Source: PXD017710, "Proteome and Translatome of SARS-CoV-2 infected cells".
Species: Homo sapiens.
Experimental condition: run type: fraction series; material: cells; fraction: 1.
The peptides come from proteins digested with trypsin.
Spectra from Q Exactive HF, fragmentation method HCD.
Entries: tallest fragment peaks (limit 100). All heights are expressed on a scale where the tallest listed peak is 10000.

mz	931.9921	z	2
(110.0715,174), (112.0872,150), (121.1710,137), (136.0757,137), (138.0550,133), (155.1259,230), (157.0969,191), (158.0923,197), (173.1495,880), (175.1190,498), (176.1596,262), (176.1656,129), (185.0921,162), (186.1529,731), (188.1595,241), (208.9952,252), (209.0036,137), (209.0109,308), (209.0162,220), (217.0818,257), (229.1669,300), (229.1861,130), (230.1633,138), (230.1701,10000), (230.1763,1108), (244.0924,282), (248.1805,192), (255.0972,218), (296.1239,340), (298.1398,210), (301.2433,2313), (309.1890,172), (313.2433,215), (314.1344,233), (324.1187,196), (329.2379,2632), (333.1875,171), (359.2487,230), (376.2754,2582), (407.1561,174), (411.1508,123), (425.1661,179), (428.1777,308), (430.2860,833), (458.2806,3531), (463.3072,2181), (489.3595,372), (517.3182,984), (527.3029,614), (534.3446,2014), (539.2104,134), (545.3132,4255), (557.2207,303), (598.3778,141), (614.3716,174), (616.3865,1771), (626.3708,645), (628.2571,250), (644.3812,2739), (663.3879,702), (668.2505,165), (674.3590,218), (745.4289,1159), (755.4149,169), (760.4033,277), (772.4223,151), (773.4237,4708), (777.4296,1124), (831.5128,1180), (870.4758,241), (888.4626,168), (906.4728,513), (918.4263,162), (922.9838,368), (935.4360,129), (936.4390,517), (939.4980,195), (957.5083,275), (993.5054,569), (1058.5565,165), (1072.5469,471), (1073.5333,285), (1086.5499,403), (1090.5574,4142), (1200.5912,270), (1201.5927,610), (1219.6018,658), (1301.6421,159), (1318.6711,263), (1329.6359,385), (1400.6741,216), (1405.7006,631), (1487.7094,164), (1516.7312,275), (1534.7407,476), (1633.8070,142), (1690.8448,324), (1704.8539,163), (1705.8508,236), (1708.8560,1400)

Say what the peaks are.
230.1701: cleaved tag, 773.4237: b5+, 545.3132: b3+, 1090.5574: y8+, 458.2806: b2+, 644.3812: b4+, 329.2379: b1+, 376.2754: y1+, 301.2433: a1+, 463.3072: y2+, 534.3446: y3+, 616.3865: a4+, 745.4289: a5+, 777.4296: y5+, 517.3182: a3+, 430.2860: a2+, 663.3879: y4+, 1219.6018: y9+, 626.3708: b4-H2O+, 1405.7006: y11+, 527.3029: b3-H2O+, 1201.5927: y9-H2O+, 993.5054: y7+, 906.4728: y6+, 1534.7407: y12+, 1072.5469: y8-H2O+, 1086.5499: b8+, 1329.6359: b10+, 922.9838: parent-H2O++, 296.1239: internal EPS-H2O, 428.1777: internal PSEN, 557.2207: internal PSENE, 1073.5333: y8-NH3+, 244.0924: internal EN, 760.4033: y5-NH3+, 957.5083: b7+, 1516.7312: y12-H2O+, 1200.5912: b9+, 1318.6711: y10+, 217.0818: internal ES, 628.2571: internal PSENEA, 870.4758: b6+, 314.1344: internal EPS, 359.2487: y1-NH3+, 1400.6741: b11+, 939.4980: b7-H2O+, 157.0969: internal PS-CO, 755.4149: b5-H2O+, 888.4626: y6-H2O+, 1058.5565: a8+, 1487.7094: b12+, 185.0921: internal PS, 1301.6421: y10-NH3+

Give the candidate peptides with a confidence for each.
(+229.16)-VESVEPSENEASK(+229.16)
Conf.: very strong

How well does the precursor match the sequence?
Theory gives m/z 931.9910; the error is then +1.2 ppm.

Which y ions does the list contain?
y1, y2, y3, y4, y5, y6, y7, y8, y9, y10, y11 and y12.

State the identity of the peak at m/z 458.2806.
m/z 458.2806 corresponds to b2+, i.e. the first 2 residues (VE), charge 1+.